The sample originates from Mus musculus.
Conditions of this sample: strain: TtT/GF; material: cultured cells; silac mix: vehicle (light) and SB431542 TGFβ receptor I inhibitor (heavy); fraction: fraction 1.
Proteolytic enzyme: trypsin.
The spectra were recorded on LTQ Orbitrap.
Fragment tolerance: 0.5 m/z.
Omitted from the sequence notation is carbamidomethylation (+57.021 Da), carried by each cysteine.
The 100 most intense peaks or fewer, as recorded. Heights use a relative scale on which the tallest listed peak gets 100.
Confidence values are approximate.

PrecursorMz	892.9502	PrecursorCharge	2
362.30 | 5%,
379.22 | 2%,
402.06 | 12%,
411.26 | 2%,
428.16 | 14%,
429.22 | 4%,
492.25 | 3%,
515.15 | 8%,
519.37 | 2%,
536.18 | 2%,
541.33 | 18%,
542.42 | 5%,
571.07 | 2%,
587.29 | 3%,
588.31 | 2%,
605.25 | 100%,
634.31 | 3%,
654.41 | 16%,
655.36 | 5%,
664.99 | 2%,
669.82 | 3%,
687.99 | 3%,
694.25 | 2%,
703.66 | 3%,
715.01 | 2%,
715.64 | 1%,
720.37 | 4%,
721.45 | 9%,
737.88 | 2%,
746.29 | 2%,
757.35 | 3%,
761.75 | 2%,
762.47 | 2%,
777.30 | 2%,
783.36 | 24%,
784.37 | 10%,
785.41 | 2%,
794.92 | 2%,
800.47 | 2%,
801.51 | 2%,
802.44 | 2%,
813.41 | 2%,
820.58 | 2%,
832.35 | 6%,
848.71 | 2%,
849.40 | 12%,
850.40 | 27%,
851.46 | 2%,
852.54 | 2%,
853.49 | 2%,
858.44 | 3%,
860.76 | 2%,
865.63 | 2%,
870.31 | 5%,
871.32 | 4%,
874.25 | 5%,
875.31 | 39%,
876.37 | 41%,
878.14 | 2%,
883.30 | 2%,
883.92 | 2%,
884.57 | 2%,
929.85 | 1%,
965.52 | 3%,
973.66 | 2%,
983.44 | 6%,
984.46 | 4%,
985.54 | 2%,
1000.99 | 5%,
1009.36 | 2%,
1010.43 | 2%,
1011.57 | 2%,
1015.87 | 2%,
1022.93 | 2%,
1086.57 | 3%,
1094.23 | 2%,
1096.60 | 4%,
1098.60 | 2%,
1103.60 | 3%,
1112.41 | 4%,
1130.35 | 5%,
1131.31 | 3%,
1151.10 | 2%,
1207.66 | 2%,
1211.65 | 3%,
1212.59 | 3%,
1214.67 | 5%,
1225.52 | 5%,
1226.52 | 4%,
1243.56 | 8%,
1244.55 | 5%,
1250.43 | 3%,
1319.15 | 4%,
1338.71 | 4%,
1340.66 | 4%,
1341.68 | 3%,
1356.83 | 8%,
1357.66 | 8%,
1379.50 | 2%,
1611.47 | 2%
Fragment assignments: nothing assigned
Peptide call: no reliable match